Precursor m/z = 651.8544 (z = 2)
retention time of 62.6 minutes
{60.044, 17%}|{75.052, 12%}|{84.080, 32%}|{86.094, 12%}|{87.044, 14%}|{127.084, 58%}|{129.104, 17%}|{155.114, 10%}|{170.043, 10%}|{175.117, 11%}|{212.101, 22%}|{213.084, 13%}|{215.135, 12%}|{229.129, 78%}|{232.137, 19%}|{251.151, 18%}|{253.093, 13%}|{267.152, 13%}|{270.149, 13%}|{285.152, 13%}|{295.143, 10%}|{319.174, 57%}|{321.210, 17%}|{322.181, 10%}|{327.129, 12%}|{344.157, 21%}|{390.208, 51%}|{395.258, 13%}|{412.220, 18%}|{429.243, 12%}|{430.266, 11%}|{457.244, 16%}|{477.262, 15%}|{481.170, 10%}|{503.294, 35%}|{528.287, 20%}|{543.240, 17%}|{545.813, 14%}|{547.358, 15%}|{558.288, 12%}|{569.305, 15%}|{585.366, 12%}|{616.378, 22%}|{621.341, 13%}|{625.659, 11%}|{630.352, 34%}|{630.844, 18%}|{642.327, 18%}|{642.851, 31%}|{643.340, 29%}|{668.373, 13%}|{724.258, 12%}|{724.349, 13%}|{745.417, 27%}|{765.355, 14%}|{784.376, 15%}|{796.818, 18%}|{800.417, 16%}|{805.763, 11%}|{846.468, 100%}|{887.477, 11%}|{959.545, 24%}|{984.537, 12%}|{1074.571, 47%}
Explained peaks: 175.117 is y1 +R, 232.137 is y2 +G, 319.174 is y3 +S, 390.208 is y4 +A, 503.294 is y5 +I, 616.378 is y6 +L, 745.417 is y7 +E, 846.468 is y8 +T, 959.545 is y9 +I, 1074.571 is y10 +D, 229.129 is b2 +[Carbamyl]-GK, 344.157 is b3 +D, 457.244 is b4 +I, 558.288 is b5 +T, 800.417 is b7 +EL, 984.537 is b9 +IA, 212.101 is b2-NH3, 327.129 is b3-NH3, 429.243 is a4, 642.851 is p-H2O^2, 643.340 is p-NH3^2, 60.044 is immonium S, 84.080 is immonium K-NH3, 86.094 is immonium L/I
Sequences that fit:
1. [Carbamyl]-GKDITELIASGR	possible
2. GK[Carbamyl]DITELIASGR	possible
The fragments leave the site open.
Precursor neutral mass: 1301.694 Da

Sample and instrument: Sample species: Morus alba. Digest: trypsin. The instrument in this experiment was 6550 iFunnel Q-TOF LC/MS; ions were fragmented by CID.